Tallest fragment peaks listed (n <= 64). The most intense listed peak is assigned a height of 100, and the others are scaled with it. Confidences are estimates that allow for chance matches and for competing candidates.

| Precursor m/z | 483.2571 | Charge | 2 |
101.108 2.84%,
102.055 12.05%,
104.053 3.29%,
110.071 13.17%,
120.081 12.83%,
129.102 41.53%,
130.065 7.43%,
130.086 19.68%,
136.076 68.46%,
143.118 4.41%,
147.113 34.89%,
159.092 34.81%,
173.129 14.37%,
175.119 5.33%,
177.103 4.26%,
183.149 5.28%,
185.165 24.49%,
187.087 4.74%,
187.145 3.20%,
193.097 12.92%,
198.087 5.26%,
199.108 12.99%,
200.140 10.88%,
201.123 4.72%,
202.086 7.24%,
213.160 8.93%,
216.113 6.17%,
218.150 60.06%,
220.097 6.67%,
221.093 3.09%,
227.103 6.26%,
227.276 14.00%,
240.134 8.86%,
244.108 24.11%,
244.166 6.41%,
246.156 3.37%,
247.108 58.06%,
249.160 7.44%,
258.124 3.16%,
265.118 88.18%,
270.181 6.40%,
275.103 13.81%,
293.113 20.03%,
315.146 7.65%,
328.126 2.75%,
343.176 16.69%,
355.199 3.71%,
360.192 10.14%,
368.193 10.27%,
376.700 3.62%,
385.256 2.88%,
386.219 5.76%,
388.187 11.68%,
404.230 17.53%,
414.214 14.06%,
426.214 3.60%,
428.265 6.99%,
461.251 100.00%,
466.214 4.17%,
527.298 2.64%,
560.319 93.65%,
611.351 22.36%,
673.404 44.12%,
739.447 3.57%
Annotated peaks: [(147.113, "y1"), (218.150, "y2"), (404.230, "y3"), (461.251, "y4"), (560.319, "y5"), (673.404, "y6"), (293.113, "b2"), (129.102, "y1-18"), (130.086, "y1-17"), (200.140, "y2-18"), (201.123, "y2-17"), (386.219, "y3-18"), (275.103, "b2-18"), (388.187, "b3-18"), (102.055, "a1"), (265.118, "a2"), (185.165, "int IV-28"), (213.160, "int IV"), (216.113, "int GW-28"), (244.108, "int GW"), (258.124, "int WA"), (270.181, "int IVG"), (315.146, "int GWA"), (343.176, "int VGW"), (414.214, "int VGWA"), (101.108, "K immonium"), (136.076, "Y immonium"), (159.092, "W immonium")]
ID: EYIVGWAK, 0.99
Molecular formula: C47H68N10O12
Calculated monoisotopic mass: 964.5018 Da
Cleavages seen: 6 of 7
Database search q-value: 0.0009
Peptide ends: one end was not made by the enzyme
Residues whose order the peaks leave open: E1-Y2

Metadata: Protein digestion was performed with trypsin. The experiment used HCD for fragmentation.